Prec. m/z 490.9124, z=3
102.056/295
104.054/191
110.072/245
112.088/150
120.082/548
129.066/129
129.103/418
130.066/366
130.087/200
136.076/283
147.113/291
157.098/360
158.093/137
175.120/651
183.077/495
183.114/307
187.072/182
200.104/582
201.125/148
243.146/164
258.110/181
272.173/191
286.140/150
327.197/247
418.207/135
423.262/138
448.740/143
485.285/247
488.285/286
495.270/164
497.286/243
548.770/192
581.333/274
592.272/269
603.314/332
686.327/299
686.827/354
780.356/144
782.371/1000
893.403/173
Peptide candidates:
1) VGEAW(+31.99)QDRPGAPR	high, 85%
2) something unlisted	very low, 15%
Modifications: dioxidation on W5 | Chemical formula: C62H95N21O21 | Calculated monoisotopic mass: 1469.7011 Da | Cleavages seen: 8 of 12 | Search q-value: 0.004 | Protein match: Zinc finger protein 185 (ZNF185, O15231) | Organism: Homo sapiens | Precursor neutral mass: 1469.715 Da | Stretches of unproven order: A4-W5, Q6-D7, P9-A11
Ions assigned:
y1	175.12
y2	272.17
y5	497.29
y6(2+)	327.20
y8(2+)	448.74
y12(2+)	686.33
b2	157.10
b3	286.14
y1-17	158.09
y9-18(2+)	548.77
a2	129.10
internal GEA	258.11
imm(E)	102.06
imm(R-17)	112.09
y12(2+) M+1	686.83

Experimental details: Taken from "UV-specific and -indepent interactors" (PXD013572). In terms of species, the sample is from Homo sapiens. Chromatin-enriched fractions, benzonase-solubilised, GFP-Trap pull-down 1 h after UV-C (20 J/m2) or mock; on-bead trypsin digestion, C18 StageTip desalting; EASY-nLC 1000 C18 nanoLC, Q Exactive positive-mode top-7 DDA, label-free quantification in MaxQuant. Sample conditions: strain: U2OS Flp-In/T-REx; material: cells, chromatin-enriched fraction; treatment: UV-C irradiation; dose: 20 J/m2; time: 1 h after UV; medium: DMEM with 10% fetal bovine serum. Digestion was done with trypsin. The spectra come from Q Exactive, and fragmentation was by HCD.